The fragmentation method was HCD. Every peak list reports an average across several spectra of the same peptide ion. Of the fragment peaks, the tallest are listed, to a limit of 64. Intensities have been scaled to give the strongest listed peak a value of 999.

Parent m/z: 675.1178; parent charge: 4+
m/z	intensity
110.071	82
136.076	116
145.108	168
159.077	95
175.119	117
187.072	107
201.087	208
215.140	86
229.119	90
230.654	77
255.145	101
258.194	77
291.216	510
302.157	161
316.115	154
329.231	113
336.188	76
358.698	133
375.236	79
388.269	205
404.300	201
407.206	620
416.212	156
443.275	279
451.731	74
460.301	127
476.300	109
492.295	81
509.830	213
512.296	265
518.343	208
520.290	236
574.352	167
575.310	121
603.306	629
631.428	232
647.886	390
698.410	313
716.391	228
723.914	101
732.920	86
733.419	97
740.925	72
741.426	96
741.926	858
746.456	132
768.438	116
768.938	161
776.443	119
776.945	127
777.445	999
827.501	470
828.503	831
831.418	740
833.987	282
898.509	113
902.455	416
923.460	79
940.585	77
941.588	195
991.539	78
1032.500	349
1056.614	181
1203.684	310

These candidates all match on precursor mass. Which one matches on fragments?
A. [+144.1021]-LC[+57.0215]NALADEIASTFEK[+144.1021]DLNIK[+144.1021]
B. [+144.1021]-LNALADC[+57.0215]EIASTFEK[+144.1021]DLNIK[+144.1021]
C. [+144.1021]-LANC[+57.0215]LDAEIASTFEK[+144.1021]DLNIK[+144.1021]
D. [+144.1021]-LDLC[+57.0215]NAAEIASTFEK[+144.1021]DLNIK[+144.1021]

C = [+144.1021]-LANC[+57.0215]LDAEIASTFEK[+144.1021]DLNIK[+144.1021]. Matched b and y fragment ions: 18 for A, 16 for B, 21 for C and 16 for D.

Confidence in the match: 99%
Matched peaks: 145.11 cleaved tag | 159.08 internal AS | 187.07 internal DA | 201.09 internal AE | 229.12 internal LD | 258.19 b1+ | 291.22 y1+ | 316.12 internal DAE | 329.23 b2+ | 404.30 y2+ | 443.28 b3+ | 509.83 y6++ | 518.34 y3+ | 574.35 y7++ | 575.31 a4+ | 603.31 b4+ | 631.43 y4+ | 647.89 y8++ | 698.41 y9++ | 716.39 b5+ | 732.92 y10-H2O++ | 733.42 y10-NH3++ | 741.93 y10++ | 746.46 y5+ | 768.44 y11-H2O++ | 768.94 y11-NH3++ | 777.45 y11++ | 831.42 b6+ | 833.99 y12++ | 898.51 y13++ | 902.46 b7+ | 991.54 y15++